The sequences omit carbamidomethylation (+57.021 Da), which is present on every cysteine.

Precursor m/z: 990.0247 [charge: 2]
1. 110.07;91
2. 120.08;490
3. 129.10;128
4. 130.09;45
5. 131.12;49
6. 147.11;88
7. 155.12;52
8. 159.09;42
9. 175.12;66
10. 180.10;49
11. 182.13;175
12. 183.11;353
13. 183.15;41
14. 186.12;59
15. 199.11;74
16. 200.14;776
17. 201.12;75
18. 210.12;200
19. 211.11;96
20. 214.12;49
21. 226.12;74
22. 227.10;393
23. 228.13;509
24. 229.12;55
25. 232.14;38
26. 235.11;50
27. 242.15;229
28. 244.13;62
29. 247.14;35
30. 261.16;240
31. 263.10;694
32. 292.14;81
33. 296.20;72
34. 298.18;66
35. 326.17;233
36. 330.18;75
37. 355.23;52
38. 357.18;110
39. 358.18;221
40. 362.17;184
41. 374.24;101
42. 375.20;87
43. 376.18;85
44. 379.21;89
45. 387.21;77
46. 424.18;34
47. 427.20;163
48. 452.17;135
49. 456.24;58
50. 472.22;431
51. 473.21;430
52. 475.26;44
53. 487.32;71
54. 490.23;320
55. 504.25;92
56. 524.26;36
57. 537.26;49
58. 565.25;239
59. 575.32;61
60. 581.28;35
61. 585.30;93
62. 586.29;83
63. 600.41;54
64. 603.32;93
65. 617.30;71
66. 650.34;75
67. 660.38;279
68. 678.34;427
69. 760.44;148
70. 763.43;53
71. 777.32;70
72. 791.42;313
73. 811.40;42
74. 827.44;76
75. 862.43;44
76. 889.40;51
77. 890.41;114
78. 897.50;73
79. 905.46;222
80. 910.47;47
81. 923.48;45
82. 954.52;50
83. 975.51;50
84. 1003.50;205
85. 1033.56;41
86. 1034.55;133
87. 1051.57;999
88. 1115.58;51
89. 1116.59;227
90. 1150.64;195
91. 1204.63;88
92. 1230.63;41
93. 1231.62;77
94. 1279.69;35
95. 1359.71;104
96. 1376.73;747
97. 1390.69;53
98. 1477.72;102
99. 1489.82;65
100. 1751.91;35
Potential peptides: {"QVFDLPEVPGHCLLLNK": "secure, 99%"}
Calculated mass: 1978.0346 Da; Matched intensity: 70%; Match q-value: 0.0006
What each peak is: y9 (1051.57), a2 (200.14), y12 (1376.73), internal-FD (263.10), b2 (228.13), imm(F) (120.08), b4-H2O (472.22), b4-NH3 (473.21), internal-PGHCLL (678.34), internal-PE (227.10), b4 (490.23), y2 (261.16), internal-PGHCL (565.25), internal-DLP (326.17), b3-NH3 (358.18), b2-H2O (210.12), y10 (1150.64), internal-VFD (362.17), y6 (760.44), internal-PGHC (452.17), y9-NH3 (1034.55), y1-H2O (129.10), y12-NH3 (1359.71), y3 (374.24), b2-NH3 (211.11), b5-H2O (585.30), b5 (603.32), imm(H) (110.07), y1 (147.11), b3 (375.20), internal-FDL (376.18), b5-NH3 (586.29), internal-PGH (292.14), internal-CLL (387.21), internal-DL-CO (201.12), internal-PE-CO (199.11), y7 (897.50), y4 (487.32), internal-PEVPGH (617.30), y13 (1489.82), y2-NH3 (244.13), a5 (575.32), internal-DL (229.12), y5 (600.41), internal-FD-CO (235.11), y8 (954.52), b8-H2O (910.47), y1-NH3 (130.09), internal-VFDL (475.26), b7-H2O (811.40), internal-HCLL (524.26), y15 (1751.91), internal-VF (247.14), y11 (1279.69)

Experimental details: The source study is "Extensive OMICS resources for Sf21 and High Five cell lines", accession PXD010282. Organisms in this study: Spodoptera frugiperda and Trichoplusia ni. Sample details: strain: Sf21; material: cells; extract: tryptic peptides, high pH reversed-phase prefractionated; method: MaxQuant Andromeda peak list, HCD FTMS. The enzyme used for digestion was trypsin. Fragment m/z values are singly charged equivalents where a charge could be assigned, and as recorded otherwise.